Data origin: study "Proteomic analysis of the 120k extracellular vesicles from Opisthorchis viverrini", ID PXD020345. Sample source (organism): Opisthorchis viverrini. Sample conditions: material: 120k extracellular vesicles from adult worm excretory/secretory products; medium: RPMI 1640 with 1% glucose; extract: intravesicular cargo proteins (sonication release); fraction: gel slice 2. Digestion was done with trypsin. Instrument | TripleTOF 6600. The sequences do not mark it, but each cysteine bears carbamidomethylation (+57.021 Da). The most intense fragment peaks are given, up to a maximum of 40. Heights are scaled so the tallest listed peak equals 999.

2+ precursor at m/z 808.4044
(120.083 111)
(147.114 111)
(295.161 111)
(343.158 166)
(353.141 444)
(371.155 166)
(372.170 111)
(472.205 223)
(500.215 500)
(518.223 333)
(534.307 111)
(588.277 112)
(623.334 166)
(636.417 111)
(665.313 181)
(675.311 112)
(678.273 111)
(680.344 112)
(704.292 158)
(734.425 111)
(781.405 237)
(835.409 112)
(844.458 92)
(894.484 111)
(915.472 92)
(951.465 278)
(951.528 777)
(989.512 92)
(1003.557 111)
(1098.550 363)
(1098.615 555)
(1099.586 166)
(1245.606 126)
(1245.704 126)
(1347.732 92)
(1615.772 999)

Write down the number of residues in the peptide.
Length: 14 residues.

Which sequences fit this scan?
{"[Gln->pyro-Glu]-QTGTFFGLTEEFKK": "firm, 99%"}

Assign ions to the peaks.
mz,ion
147.11,y1+
680.34,y5+
781.41,y6+
894.48,y7+
951.53,y8+
1098.62,y9+
1245.61,y10+
623.33,y10++
371.16,b4+
518.22,b5+
665.31,b6+
835.41,b8+
534.31,y4-NH3+
353.14,b4-H2O+
500.22,b5-H2O+
704.29,b7-H2O+
343.16,a4+
120.08,Imm-F

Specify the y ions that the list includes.
y1, y5, y6, y7, y8, y9 and y10.

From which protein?
non-specific serine/threonine protein kinase (T265_12534, A0A075A614), residues 33 to 46 (other genes whose proteins hold it: 1).

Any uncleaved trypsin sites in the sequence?
The enzyme failed to cut after K13, giving a count of 1.